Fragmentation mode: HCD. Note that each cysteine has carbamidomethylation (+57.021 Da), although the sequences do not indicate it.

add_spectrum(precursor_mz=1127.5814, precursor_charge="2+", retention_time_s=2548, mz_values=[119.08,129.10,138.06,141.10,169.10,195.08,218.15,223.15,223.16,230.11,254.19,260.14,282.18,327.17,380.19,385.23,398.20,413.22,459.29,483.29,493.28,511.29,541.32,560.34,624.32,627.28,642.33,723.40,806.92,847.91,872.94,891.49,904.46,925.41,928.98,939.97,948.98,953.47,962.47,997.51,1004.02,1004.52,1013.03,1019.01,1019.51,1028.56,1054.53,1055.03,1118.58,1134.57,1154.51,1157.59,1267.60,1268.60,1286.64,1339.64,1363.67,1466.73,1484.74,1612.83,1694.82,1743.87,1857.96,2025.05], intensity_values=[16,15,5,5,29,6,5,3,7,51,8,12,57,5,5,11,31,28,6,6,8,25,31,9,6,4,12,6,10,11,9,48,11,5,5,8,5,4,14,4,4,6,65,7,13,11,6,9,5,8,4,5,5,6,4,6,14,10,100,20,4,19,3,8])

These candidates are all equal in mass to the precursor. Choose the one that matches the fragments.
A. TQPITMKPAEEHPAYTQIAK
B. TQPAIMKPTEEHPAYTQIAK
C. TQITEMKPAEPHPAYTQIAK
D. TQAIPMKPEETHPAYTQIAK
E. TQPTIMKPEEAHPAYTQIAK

TQPAIMKPTEEHPAYTQIAK (B).

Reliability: 0.99
Fragment annotation: y(1)-H2O (129.10); internal PA-CO (141.10); internal PA (169.10); y(2) (218.15); b(2) (230.11); internal MK (260.14); internal PAI (282.18); b(3) (327.17); b(4)-H2O (380.19); b(4) (398.20); internal PAIM (413.22); y(4) (459.29); a(5) (483.29); b(5)-H2O (493.28); b(5) (511.29); internal PAIMK (541.32); y(5) (560.34); b(6)-H2O (624.32); b(6) (642.33); y(6) (723.40); y(14)++ (806.92); b(15)++ (847.91); y(8) (891.49); y(16)++ (928.98); b(17)-H2O++ (953.47); b(17)++ (962.47); y(18)-H2O++ (1004.02); y(18)-NH3++ (1004.52); y(18)++ (1013.03); b(18)++ (1019.01); b(18)++ isotope (1019.51); y(9) (1028.56); b(19)++ (1054.53); b(19)++ isotope (1055.03); p-H2O++ (1118.58); y(10) (1157.59); y(11) (1286.64); b(12) (1363.67); y(13)-H2O (1466.73); y(13) (1484.74); y(14) (1612.83); b(15) (1694.82); y(15) (1743.87); y(18) (2025.05)